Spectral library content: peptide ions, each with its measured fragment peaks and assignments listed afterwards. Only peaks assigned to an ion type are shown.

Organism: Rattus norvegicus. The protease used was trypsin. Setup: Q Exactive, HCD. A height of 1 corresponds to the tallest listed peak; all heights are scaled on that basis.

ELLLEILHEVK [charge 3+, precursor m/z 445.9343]
147.113, 0.314 "y1"; 215.139, 1.000 "a2"
225.124, 0.093 "b2-H2O"; 243.133, 0.526 "b2"
246.182, 0.105 "y2"; 356.220, 0.181 "b3"
375.225, 0.113 "y3"; 493.275, 0.085 "internal EILH"
512.282, 0.248 "y4"; 625.369, 0.247 "y5"
738.445, 0.264 "y6"; 867.507, 0.259 "y7"
Confidence: 99%

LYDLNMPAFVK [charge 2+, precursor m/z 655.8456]
147.113, 0.659 "y1"; 249.160, 1.000 "a2"
277.156, 0.257 "b2"; 392.182, 0.367 "b3"
393.250, 0.218 "y3"; 561.340, 0.580 "y5"
692.382, 0.235 "y6"
Confidence: 99%

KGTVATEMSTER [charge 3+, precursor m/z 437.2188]
158.093, 0.137 "y1-NH3"; 175.119, 1.000 "y1"
201.123, 0.074 "internal TV"; 231.098, 0.084 "internal TE"
304.161, 0.090 "y2"; 386.242, 0.192 "b4"
405.211, 0.210 "y3"; 439.266, 0.081 "b5-H2O"
454.194, 0.178 "y8-NH3²⁺"; 457.279, 0.190 "b5"
492.241, 0.765 "y4"; 540.318, 0.197 "b6-H2O"
558.328, 0.117 "b6"; 623.280, 0.478 "y5"
752.330, 0.110 "y6"
Confidence: 99%